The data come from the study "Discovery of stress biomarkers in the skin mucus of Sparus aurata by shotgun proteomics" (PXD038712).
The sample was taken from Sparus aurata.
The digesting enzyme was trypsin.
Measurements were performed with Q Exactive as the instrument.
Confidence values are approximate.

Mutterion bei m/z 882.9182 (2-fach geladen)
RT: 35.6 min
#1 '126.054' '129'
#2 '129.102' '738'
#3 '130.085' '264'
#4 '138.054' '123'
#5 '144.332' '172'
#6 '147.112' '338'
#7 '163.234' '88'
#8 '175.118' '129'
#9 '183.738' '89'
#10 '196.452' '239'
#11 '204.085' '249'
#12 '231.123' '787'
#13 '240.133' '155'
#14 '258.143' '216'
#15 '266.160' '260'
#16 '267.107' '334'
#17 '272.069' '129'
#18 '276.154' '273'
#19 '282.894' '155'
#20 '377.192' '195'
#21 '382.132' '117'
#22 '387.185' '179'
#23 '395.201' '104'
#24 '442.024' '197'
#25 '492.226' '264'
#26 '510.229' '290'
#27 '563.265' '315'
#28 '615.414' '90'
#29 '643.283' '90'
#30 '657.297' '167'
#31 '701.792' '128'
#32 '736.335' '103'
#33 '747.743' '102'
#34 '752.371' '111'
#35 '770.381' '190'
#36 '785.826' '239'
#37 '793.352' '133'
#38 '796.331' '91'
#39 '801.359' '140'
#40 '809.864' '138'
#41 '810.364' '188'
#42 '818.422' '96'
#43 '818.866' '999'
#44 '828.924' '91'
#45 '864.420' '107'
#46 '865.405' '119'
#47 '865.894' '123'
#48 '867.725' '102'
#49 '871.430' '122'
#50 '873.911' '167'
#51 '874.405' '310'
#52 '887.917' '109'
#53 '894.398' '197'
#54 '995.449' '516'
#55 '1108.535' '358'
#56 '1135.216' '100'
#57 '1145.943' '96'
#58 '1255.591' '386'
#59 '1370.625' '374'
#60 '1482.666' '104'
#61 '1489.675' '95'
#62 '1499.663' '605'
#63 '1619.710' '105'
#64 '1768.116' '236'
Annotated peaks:
y1-H2O+ 129.102
y1-NH3+ 130.085
y1+ 147.112
y2-H2O+ 258.143
b2+ 266.160
internal-HE 267.107
y2+ 276.154
b3-H2O+ 377.192
internal-HED 382.132
y3-H2O+ 387.185
b3+ 395.201
y4+ 492.226
b4+ 510.229
y5+ 563.265
b5+ 657.297
b13-H2O++ 736.335
b6-H2O+ 752.371
b6+ 770.381
y7+ 793.352
b14-NH3++ 801.359
b14++ 809.864
y14-NH3++ 810.364
y14++ 818.866
b7+ 871.430
precursor-H2O++ 873.911
precursor-NH3++ 874.405
y8+ 894.398
y9+ 995.449
y10+ 1108.535
y11+ 1255.591
y12+ 1370.625
b13+ 1489.675
y13+ 1499.663
y14-NH3+ 1619.710
Peptide: KHEDFLTTTEASEEK
Probability: 99%
Formula: C75H117N19O30
Calculated mass: 1763.8214 Da
Error: +0.3 ppm
Bond coverage: 12 of 14
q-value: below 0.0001
Protein match: Spectrin beta chain (SPTBN2, A0A671YL46)
Taxon: Sparus aurata
Observed mass: 1763.822 Da